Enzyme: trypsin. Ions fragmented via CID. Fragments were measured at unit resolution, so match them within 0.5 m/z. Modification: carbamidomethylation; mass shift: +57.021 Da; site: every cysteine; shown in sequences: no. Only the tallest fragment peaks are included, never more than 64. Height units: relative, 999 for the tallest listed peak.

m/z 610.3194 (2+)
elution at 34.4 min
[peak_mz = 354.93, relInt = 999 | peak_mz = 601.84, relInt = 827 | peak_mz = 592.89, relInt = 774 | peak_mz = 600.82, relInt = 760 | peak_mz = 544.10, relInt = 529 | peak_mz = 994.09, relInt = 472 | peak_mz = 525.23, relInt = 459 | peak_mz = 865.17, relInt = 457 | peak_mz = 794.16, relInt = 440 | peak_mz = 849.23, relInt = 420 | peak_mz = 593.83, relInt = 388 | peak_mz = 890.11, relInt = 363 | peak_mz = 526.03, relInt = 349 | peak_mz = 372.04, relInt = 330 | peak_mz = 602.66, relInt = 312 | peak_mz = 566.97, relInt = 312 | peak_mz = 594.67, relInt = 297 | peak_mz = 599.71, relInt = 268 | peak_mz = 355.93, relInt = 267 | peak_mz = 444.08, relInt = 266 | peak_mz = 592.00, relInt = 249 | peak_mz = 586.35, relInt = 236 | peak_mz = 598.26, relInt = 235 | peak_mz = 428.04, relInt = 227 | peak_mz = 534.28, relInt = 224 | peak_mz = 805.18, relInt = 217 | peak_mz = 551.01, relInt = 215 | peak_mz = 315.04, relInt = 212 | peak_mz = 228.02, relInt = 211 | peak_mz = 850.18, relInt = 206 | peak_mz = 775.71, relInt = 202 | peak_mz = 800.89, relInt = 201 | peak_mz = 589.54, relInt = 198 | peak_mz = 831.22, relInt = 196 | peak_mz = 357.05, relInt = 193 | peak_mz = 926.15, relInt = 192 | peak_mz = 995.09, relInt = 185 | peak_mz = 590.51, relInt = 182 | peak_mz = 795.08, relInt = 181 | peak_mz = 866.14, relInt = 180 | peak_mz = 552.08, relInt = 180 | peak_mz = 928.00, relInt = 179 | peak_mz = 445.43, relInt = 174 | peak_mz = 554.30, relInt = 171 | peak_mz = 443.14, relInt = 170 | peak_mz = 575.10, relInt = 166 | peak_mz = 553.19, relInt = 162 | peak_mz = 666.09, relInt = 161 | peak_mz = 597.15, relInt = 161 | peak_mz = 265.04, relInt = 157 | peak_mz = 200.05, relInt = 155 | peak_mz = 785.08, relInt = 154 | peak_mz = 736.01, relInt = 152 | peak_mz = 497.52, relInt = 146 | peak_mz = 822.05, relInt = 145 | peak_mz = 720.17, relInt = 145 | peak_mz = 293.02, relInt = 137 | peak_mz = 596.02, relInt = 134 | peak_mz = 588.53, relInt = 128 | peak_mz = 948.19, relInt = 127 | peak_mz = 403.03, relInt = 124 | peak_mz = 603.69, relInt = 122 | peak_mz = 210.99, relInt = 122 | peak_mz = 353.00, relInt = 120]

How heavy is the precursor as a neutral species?
(m/z − 1.00728) × 2 = 1218.624 Da.

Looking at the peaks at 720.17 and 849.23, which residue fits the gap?
The peaks are 129.06 apart, matching glutamate (E) with residue mass 129.04.

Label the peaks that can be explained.
315.04: y3
372.04: y4
443.14: y5
720.17: y7
849.23: y8
525.23: y10(2+)
200.05: y2-H2O
850.18: y8 M+1

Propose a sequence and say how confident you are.
GITVENYAGPAK
Conf.: 0.99